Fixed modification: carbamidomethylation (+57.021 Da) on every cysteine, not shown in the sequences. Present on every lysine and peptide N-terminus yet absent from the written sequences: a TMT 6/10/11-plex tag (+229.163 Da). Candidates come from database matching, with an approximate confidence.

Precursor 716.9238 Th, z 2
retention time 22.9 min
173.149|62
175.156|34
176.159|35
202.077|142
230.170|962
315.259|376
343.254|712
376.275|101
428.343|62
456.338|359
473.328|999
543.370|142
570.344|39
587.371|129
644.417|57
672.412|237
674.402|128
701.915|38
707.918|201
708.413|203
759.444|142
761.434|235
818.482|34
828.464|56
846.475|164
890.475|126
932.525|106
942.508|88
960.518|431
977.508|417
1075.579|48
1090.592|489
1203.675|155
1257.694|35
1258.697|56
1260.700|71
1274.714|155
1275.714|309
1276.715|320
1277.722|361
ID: IISESSNPK
How sure: firm, 99%
PTMs: only the fixed ones | Molecular formula: C57[13C]8H111N13[15N]2O20 | Calculated monoisotopic mass: 1431.8339 Da | Error: -0.6 ppm | Precursor neutral mass: 1431.833 Da
Annotated peaks: 473.328 [y2]; 230.170 [whole tag]; 343.254 [b1]; 1090.592 [y8]; 960.518 [b7]; 977.508 [y7]; 315.259 [a1]; 456.338 [b2]; 672.412 [b4]; 761.434 [y5]; 708.413 [precursor-17^2+]; 707.918 [precursor-18^2+]; 846.475 [b6]; 543.370 [b3]; 759.444 [b5]; 587.371 [y3]; 674.402 [y4]; 890.475 [y6]; 932.525 [a7]; 376.275 [y1]; 942.508 [b7-18]; 428.343 [a2]; 644.417 [a4]; 828.464 [b6-18]; 570.344 [y3-17]; 818.482 [a6]

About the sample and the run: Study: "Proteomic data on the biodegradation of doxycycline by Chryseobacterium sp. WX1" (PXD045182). Species sampled: Chryseobacterium sp. P567. Experimental condition: strain: WX1; material: cells; time: 24 h; medium: doxycycline degradation medium. Digestion was done with trypsin. Fragmentation by HCD; spectra measured on Orbitrap Exploris 480.